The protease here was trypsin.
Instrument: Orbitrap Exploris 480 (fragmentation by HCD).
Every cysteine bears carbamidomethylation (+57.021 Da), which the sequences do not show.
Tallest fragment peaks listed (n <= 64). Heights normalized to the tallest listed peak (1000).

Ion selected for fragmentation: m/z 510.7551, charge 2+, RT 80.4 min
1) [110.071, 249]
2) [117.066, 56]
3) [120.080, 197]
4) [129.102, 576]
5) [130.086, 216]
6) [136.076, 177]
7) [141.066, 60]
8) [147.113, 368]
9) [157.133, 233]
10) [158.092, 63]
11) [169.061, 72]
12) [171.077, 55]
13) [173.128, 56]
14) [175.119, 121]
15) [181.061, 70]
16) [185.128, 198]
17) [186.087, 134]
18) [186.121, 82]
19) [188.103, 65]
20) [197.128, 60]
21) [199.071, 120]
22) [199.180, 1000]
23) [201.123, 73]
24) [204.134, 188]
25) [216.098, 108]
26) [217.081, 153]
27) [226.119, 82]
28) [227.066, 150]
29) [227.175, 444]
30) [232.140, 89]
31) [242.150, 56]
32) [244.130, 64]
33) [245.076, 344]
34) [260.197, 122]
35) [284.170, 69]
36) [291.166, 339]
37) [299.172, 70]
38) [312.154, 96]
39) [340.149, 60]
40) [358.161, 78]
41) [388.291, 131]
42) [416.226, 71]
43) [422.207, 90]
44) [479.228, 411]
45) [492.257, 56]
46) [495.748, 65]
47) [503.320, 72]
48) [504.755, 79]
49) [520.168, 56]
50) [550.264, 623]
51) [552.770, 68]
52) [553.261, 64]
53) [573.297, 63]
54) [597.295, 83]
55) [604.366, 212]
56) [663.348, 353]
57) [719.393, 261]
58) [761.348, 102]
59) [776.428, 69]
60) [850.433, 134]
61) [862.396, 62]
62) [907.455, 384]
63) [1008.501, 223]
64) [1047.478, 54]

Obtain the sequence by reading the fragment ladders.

The precursor m/z of 510.7551 at charge 2+ translates to a neutral mass of 1019.496 Da.

Beginning at water plus a proton (19.018), read the y ions from the C-terminus:
y1 147.113: +128.095 = K
y2 204.134: +57.021 = G
y3 291.166: +87.032 = S
y4 422.207: +131.041 = M
y5 479.228: +57.021 = G
y6 550.264: +71.036 = A
y7 663.348: +113.084 = L/I
y8 776.428: +113.080 = L/I
The whole peptide (MH+) lies 244.07 above the last y ion, matching perhaps D + E, or M(+15.99) + P (order unknown)

b ladder, read from the N-terminal end, beginning with a proton (1.007):
b2 245.076: +244.069 = perhaps D + E, or M(+15.99) + P (order unknown)
b3 358.161: +113.085 = L/I

Result: [gap 244.069]LLAGMSGK, incomplete where a mass is shown. L stands for leucine or isoleucine, which have the same mass.

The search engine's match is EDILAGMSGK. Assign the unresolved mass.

Gap 244.069 -> ED (244.070)
Its calculated mass is 1019.496 Da, and the precursor gives 1019.496.

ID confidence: very strong
Peak annotations:
m/z 129.10: y1-H2O
m/z 130.09: y1-NH3
m/z 147.11: y1
m/z 186.12: y2-H2O
m/z 204.13: y2
m/z 217.08: a2
m/z 227.07: b2-H2O
m/z 242.15: int(LAG)
m/z 245.08: b2
m/z 291.17: y3
m/z 340.15: b3-H2O
m/z 358.16: b3
m/z 422.21: y4
m/z 479.23: y5
m/z 550.26: y6
m/z 663.35: y7
m/z 776.43: y8